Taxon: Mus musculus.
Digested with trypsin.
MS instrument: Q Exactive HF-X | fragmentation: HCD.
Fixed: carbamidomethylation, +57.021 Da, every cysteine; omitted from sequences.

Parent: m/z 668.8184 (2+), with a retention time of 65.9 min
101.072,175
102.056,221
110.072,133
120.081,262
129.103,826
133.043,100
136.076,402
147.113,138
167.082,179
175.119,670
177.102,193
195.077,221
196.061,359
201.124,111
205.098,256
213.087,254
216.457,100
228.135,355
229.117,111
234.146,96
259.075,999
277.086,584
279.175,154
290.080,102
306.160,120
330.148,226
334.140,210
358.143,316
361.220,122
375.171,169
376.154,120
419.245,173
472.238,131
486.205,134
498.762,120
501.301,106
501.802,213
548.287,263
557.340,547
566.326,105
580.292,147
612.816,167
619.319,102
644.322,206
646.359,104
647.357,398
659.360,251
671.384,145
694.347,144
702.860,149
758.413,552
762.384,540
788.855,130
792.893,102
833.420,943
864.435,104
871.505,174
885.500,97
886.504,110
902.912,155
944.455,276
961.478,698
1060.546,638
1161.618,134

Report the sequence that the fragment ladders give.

Converting the precursor at m/z 668.8184 (2+) to neutral mass gives 1335.622 Da.

y series (read from the C-terminus; start 19.018, water plus a proton):
y1 175.119: +156.101 = R
y2 306.160: +131.041 = M
y3 419.245: +113.085 = L/I
y4 548.287: +129.042 = E
y5 647.357: +99.070 = V
y6 762.384: +115.027 = D
y7 833.420: +71.036 = A
y8 961.478: +128.058 = Q
y9 1060.546: +99.068 = V
Step from the final y ion to the whole peptide (MH+): 276.08 = perhaps E + M(+15.99) (order unknown)

b series, read from the N-terminus, beginning at a proton (1.007):
b2 277.086: +276.079 = perhaps E + M(+15.99) (order unknown)
b3 376.154: +99.068 = V

Combined: {276.079}VQADVELMR. These steps give only the mass of each gap. L stands for leucine or isoleucine, which have the same mass.

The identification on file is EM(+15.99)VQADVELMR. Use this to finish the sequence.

276.079 = EM(+15.99) (calculated 276.078)
Whole peptide: calculated 1335.616 Da, measured 1335.622.

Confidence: confident, 99%
Matched peaks:
101.072,imm Q
102.056,a1
175.119,y1
213.087,b2-CH4SO
228.135,int(VQ)
259.075,b2-H2O
277.086,b2
306.160,y2
358.143,b3-H2O
375.171,int(M(+15.99)VQ)
376.154,b3
419.245,y3
472.238,y8-H2O++
486.205,b4-H2O
548.287,y4
647.357,y5
762.384,y6
833.420,y7
944.455,y8-NH3
961.478,y8
1060.546,y9
Likely interfering peptide: IDPIKREDAGEYQCEISNPVSVR (4+, m/z 669.58): b2 229.117, y3 361.220, y5 557.340, y6 671.384, y7 758.413, y8 871.505